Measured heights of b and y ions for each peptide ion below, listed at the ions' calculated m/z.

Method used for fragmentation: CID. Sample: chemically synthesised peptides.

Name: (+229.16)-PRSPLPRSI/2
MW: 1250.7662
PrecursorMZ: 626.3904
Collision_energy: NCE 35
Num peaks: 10
390.750 1 b5^2
439.276 1 b6^2
472.288 2 y4
483.324 3 b2
517.327 15 b7^2
560.843 18 b8^2
570.356 100 b3
682.425 4 y6
769.457 5 y7
780.493 6 b5

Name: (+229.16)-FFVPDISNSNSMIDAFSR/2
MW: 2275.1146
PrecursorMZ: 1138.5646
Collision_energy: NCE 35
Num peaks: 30
377.239 19 b1
480.257 35 y4
524.307 70 b2
595.283 22 y5
623.375 83 b3
708.367 3 y6
720.428 1 b4
721.341 2 y13^2
778.854 3 y14^2
835.455 57 b5
876.915 2 y16^2
926.440 7 y8
948.539 7 b6
950.449 1 y17^2
1035.571 5 b7
1040.483 3 y9
1127.515 4 y10
1149.614 2 b8
1241.558 7 y11
1328.590 17 y12
1350.689 3 b10
1437.721 2 b11
1441.674 73 y13
1556.701 3 y14
1568.762 2 b12
1653.754 100 y15
1681.846 4 b13
1752.822 11 y16
1796.873 22 b14
1899.891 11 y17

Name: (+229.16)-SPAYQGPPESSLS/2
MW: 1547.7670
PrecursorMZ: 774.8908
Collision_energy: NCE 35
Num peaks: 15
306.166 2 y3
317.202 17 b1
393.198 6 y4
485.292 33 b3
619.293 8 y6
648.355 100 b4
716.346 50 y7
833.435 67 b6
901.426 44 y9
930.488 4 b7
1064.490 27 y10
1156.584 19 b9
1232.579 27 y12
1243.616 8 b10
1330.648 4 b11

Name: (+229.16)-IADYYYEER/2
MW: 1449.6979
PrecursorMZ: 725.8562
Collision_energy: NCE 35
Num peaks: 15
304.162 30 y2
343.254 14 b1
414.291 9 b2
433.204 2 y3
529.318 93 b3
596.267 4 y4
692.382 15 b4
759.331 5 y5
855.445 30 b5
922.394 100 y6
1018.508 19 b6
1037.421 10 y7
1108.458 28 y8
1147.551 47 b7
1276.594 17 b8

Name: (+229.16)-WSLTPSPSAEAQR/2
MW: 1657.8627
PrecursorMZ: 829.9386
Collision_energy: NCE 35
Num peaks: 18
374.215 14 y3
416.250 16 b1
503.257 18 y4
574.294 2 y5
578.801 1 y11^2
616.366 26 b3
717.413 55 b4
758.379 14 y7
845.411 5 y8
901.498 14 b6
942.464 100 y9
1043.512 27 y10
1085.583 5 b8
1156.620 15 b9
1243.628 30 y12
1285.663 8 b10
1356.700 5 b11
1484.758 7 b12

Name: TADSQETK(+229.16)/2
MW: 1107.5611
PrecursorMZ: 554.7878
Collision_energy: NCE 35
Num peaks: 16
173.092 5 b2
288.119 11 b3
367.716 6 y4^2
375.151 15 b4
376.276 61 y1
411.232 5 y5^2
468.745 34 y6^2
477.323 100 y2
503.210 25 b5
504.264 8 y7^2
606.366 83 y3
632.252 34 b6
733.300 16 b7
734.425 26 y4
821.457 18 y5
936.484 14 y6

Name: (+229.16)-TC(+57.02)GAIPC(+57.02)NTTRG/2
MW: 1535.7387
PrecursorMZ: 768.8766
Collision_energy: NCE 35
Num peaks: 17
331.218 6 b1
333.188 2 y3
434.236 2 y4
491.249 6 b2
548.270 12 b3
619.307 56 b4
708.309 5 y6
731.361 32 b11^2
732.391 100 b5
805.362 81 y7
829.444 1 b6
918.446 13 y8
989.475 9 b7
1046.505 14 y10
1103.518 5 b8
1204.565 3 b9
1206.535 19 y11

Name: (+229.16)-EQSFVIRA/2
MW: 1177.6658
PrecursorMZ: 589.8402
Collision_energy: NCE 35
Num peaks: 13
229.658 13 y4^2
246.156 2 y2
359.240 23 y3
410.737 2 y7^2
458.309 6 y4
487.271 10 b2
545.316 91 b7^2
574.303 16 b3
605.377 6 y5
692.409 13 y6
721.372 38 b4
820.468 100 y7
933.524 28 b6

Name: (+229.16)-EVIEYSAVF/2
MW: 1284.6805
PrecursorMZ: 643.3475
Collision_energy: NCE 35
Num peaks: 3
265.155 22 y2
863.471 11 b5
1021.540 100 b7

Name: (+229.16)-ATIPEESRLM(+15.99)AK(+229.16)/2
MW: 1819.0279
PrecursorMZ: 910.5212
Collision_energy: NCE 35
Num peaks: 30
301.207 14 b1
376.276 7 y1
402.255 37 b2
447.313 13 y2
475.786 3 y6^2
515.339 71 b3
540.308 4 y7^2
557.309 3 b8^2
594.348 4 y3
612.392 3 b4
653.355 11 y9^2
687.368 4 b10^2
707.432 7 y4
709.897 5 y10^2
722.887 7 b11^2
741.434 28 b5
760.421 11 y11^2
863.533 9 y5
870.477 72 b6
950.565 29 y6
957.509 3 b7
1079.608 13 y7
1113.610 8 b8
1208.651 4 y8
1226.694 5 b9
1305.703 100 y9
1373.730 5 b10
1418.787 8 y10
1444.767 7 b11
1519.835 12 y11

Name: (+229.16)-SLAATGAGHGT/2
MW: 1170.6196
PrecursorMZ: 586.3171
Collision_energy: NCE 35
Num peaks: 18
314.146 7 y3
317.202 2 b1
336.159 12 y8^2
371.167 4 y4
430.286 4 b2
442.204 2 y5
498.277 100 b9^2
501.323 8 b3
526.788 72 b10^2
600.274 4 y7
671.311 2 y8
673.408 12 b5
730.430 12 b6
742.348 2 y9
801.467 31 b7
855.432 1 y10
858.488 74 b8
995.547 1 b9

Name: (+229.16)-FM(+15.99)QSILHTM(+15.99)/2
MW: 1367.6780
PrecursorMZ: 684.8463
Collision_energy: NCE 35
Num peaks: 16
267.101 5 y2
315.668 1 y5^2
377.239 3 b1
404.160 7 y3
517.244 7 y4
524.274 1 b2
551.799 12 b7^2
602.323 29 b8^2
630.328 2 y5
652.333 100 b3
739.365 2 b4
852.449 9 b5
965.533 22 b6
992.454 2 y8
1102.592 6 b7
1203.639 2 b8

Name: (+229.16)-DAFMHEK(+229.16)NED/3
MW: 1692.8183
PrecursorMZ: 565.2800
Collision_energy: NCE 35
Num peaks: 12
345.197 12 b1
416.234 75 b2
480.726 33 b6^2
500.749 23 y6^2
659.355 17 b7^2
675.321 15 y9^2
694.343 100 b4
716.376 6 b8^2
734.388 40 y4
831.402 6 b5
863.431 38 y5
1000.490 6 y6